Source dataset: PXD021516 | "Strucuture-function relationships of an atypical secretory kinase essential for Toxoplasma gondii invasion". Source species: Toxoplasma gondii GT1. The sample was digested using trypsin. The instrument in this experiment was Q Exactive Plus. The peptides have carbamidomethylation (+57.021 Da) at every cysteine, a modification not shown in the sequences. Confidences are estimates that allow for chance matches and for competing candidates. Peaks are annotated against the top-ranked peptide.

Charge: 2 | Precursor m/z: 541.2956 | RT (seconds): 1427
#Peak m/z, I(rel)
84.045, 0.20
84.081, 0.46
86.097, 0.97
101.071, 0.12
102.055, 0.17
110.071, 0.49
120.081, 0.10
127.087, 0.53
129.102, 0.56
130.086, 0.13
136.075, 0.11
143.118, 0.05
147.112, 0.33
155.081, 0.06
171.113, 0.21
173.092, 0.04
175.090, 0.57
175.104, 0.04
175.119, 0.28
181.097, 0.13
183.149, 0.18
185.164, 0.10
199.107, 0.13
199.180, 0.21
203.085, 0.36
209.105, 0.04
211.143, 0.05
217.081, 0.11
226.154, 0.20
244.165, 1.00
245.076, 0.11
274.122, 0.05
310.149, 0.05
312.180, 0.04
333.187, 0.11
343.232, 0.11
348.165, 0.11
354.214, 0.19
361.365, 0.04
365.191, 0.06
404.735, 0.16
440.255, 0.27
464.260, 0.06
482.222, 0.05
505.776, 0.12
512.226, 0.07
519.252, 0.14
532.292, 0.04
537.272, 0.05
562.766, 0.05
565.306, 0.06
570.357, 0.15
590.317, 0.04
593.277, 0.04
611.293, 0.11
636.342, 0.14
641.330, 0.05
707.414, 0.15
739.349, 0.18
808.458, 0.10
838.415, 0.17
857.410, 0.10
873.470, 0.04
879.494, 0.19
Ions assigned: y1 +K 147.112, y2 +P 244.165, y3 +V 343.232, y5 +VQ 570.357, y6 +H 707.414, y6(2+) 354.214, y7 +T 808.458, y7(2+) 404.735, y8 +A 879.494, y8(2+) 440.255, y9(2+) +M 505.776, b2 +AM 203.085, b3 +A 274.122, b5 +TH 512.226, b6 +V 611.293, b7 +Q 739.349, b8 +V 838.415, y1-18 129.102, y1-17 130.086, y2-18 226.154, b6-18 593.277, a2 175.090, parent-18(2+) 532.292, internal AT-18 155.081, internal AT 173.092, internal ATH 310.149, internal HVQ 365.191, internal HVQV 464.260, immonium Q-17 84.045, immonium K-17 84.081, immonium Q 101.071, immonium H 110.071
Best match: AMATHVQVPK (confident, 99%)
Modified residues: none
Calculated monoisotopic mass: 1080.5750 Da
Mass error: +1.5 ppm
Cleavages seen: 9 of 9
From protein: Putative thioredoxin (TGGT1_209950, A0A125YJX1)
Location: 158-167
Residues whose order the peaks leave open: none